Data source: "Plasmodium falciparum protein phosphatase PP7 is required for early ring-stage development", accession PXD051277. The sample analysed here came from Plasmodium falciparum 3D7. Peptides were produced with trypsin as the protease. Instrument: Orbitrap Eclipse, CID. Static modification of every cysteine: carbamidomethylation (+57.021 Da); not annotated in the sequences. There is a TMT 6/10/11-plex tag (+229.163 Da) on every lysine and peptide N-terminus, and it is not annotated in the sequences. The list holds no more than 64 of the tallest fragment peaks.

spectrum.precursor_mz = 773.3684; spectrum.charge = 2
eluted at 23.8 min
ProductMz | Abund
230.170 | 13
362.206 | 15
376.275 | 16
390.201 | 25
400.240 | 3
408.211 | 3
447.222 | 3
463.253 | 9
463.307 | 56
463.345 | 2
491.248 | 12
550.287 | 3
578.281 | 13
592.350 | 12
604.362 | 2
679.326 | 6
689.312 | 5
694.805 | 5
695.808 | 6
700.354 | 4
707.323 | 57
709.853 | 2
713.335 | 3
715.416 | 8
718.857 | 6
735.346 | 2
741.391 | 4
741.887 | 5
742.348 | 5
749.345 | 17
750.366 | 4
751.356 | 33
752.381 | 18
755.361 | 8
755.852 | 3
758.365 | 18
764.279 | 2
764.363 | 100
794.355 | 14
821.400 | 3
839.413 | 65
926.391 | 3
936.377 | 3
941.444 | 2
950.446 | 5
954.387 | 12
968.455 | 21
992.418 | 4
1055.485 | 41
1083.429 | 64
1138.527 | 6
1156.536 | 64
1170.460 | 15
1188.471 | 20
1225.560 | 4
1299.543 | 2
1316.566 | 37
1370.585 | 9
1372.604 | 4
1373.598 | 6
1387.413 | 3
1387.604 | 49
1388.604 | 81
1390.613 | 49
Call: CTSESCESK, probability 99%
Mods: only the fixed ones
Elemental formula: C55[13C]8H106N14[15N]2O24S2
Theoretical neutral mass: 1544.7216 Da
Share of listed intensity explained: 62%
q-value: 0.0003
Protein: Plasmepsin III (PMIII, Q8IM15)
Location: 170-178
Neutral mass: 1544.722 Da
Assignments: 764.363 = p-18^2, 839.413 = y_5, 1156.536 = y_8, 1083.429 = b_7, 707.323 = b_4, 463.307 = y_2, 1055.485 = y_7, 390.201 = b_1, 968.455 = y_6, 752.381 = y_4, 376.275 = y_1, 1170.460 = b_8, 362.206 = a_1, 794.355 = b_5, 230.170 = intact tag, 578.281 = b_3, 491.248 = b_2, 592.350 = y_3, 954.387 = b_6, 463.253 = a_2, 1138.527 = y_8-18, 679.326 = a_4, 950.446 = y_6-18, 689.312 = b_4-18, 926.391 = a_6, 821.400 = y_5-18, 550.287 = a_3, 936.377 = b_6-18